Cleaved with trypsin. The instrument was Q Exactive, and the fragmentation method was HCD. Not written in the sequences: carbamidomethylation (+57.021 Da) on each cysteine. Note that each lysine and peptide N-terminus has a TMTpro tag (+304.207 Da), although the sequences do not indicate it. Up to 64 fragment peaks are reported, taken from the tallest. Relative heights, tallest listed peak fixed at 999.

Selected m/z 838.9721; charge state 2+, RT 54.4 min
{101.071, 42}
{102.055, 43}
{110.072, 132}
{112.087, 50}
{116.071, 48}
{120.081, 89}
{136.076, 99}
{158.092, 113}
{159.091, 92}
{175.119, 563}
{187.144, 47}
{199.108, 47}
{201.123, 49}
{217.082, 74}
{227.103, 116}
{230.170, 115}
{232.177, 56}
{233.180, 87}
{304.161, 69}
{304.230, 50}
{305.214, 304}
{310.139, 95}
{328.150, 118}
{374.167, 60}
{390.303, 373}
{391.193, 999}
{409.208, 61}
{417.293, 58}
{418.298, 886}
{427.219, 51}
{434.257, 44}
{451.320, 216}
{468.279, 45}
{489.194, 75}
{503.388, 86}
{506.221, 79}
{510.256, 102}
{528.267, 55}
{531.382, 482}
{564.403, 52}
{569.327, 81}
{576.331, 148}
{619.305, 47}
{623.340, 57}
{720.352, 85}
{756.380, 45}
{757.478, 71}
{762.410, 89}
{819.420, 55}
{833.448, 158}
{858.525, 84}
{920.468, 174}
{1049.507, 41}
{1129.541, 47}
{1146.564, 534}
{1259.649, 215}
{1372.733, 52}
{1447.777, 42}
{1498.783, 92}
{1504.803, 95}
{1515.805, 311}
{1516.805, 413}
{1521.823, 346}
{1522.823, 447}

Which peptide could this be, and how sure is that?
{"LLPETVTIDSER": "very high"}

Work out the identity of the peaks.
391.193 y3 | 418.298 b1 | 175.119 y1 | 1146.564 y10 | 531.382 b2 | 390.303 a1 | 305.214 cleaved tag | 1259.649 y11 | 920.468 y8 | 328.150 internal PET | 227.103 internal PE | 158.092 y1-NH3 | 310.139 internal PET-H2O | 503.388 a2 | 720.352 y6 | 858.525 b5 | 506.221 y4 | 489.194 y4-NH3 | 217.082 internal SE | 757.478 b4 | 304.161 y2 | 374.167 y3-NH3 | 528.267 internal PETVT | 819.420 y7 | 427.219 internal PETV | 112.087 Imm-R-NH3 | 201.123 internal TV | 199.108 internal PE-CO | 619.305 y5 | 1129.541 y10-NH3 | 102.055 Imm-E | 1049.507 y9

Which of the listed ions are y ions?
y1, y2, y3, y4, y5, y6, y7, y8, y9, y10 and y11.